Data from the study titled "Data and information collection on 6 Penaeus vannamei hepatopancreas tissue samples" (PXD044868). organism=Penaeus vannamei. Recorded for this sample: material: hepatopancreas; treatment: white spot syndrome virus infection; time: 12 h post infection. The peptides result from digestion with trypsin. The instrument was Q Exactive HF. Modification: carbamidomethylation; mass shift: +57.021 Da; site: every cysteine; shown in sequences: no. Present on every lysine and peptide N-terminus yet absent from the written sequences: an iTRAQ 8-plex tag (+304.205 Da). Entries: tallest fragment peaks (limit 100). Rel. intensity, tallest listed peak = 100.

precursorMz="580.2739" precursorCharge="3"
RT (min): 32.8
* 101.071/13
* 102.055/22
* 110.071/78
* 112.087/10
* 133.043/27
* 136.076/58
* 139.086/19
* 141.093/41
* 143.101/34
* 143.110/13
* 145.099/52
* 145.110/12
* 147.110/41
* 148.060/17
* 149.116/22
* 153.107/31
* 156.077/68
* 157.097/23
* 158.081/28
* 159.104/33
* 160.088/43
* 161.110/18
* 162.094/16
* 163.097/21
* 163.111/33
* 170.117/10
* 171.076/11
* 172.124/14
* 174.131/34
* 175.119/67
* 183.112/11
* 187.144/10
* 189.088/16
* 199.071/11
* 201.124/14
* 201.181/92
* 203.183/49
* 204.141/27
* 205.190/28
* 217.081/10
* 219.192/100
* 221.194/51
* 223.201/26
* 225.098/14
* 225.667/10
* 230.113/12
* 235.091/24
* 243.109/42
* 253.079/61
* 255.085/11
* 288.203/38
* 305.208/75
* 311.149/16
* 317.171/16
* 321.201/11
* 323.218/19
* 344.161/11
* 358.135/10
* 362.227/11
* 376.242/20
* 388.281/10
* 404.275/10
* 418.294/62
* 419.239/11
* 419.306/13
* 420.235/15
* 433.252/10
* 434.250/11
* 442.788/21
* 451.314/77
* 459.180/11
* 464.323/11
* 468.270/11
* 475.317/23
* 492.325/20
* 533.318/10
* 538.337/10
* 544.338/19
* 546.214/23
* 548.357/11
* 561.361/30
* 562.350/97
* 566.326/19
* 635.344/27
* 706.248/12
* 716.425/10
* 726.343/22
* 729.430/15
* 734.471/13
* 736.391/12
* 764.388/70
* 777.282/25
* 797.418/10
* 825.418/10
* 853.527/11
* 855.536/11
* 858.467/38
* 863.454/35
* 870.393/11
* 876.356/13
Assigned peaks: [(102.055, "Imm-E"), (110.071, "Imm-H"), (133.043, "Imm-C(cam)"), (156.077, "y1"), (225.098, "y2-H2O"), (243.109, "y2"), (358.135, "y3"), (418.294, "b1"), (459.180, "y4"), (475.317, "b2"), (546.214, "y5"), (635.344, "b3"), (706.248, "y6"), (736.391, "a4"), (764.388, "b4"), (777.282, "y7"), (863.454, "b5"), (876.356, "y8")]
Best candidate: IGCEVVACSTDSH
Estimated probability: 99%
Lower-ranked matches: nothing close
Bonds covered: 12 of 12; Protein: thioredoxin-dependent peroxiredoxin (C7M84_012084, D0FH89); Protein positions: 68-80; Organism: Penaeus vannamei; Precursor neutral mass: 1737.800 Da; Termini: one end was not made by the enzyme; Order not shown by the fragments: none